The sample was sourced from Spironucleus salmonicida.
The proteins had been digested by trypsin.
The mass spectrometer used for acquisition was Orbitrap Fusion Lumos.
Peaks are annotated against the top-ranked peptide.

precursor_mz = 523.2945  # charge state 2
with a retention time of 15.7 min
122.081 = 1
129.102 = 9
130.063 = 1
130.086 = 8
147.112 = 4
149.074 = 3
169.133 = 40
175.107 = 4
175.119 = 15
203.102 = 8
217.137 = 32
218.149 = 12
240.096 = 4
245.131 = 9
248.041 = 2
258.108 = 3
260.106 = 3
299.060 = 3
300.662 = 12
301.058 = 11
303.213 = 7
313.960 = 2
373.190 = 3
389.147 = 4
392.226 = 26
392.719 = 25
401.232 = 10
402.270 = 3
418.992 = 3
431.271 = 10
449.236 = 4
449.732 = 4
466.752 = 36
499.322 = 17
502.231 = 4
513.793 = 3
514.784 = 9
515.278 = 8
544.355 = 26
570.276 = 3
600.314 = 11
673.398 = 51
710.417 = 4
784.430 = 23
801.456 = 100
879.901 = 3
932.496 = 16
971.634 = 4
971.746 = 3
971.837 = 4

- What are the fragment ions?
  175.119 (y1) | 303.213 (y2) | 431.271 (y3) | 544.355 (y4) | 673.398 (y5) | 801.456 (y6) | 401.232 (y6++) | 932.496 (y7) | 466.752 (y7++) | 245.131 (b2) | 373.190 (b3) | 502.231 (b4) | 784.430 (y6-NH3) | 392.226 (y6-H2O++) | 392.719 (y6-NH3++) | 217.137 (a2) | 514.784 (p-NH3++) | 240.096 (int. QE-H2O) | 258.108 (int. QE) | 260.106 (int. MQ) | 389.147 (int. MQE)

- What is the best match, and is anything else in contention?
  LMQEIQKR, probability 99%

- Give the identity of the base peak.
  The m/z 801.456 peak is y6, meaning the last 6 residues (QEIQKR), charge 1+.

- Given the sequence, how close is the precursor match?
  Since the calculated m/z is 523.2948, the error works out to -0.5 ppm.

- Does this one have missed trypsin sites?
  Yes, 1; the enzyme did not cut after K7.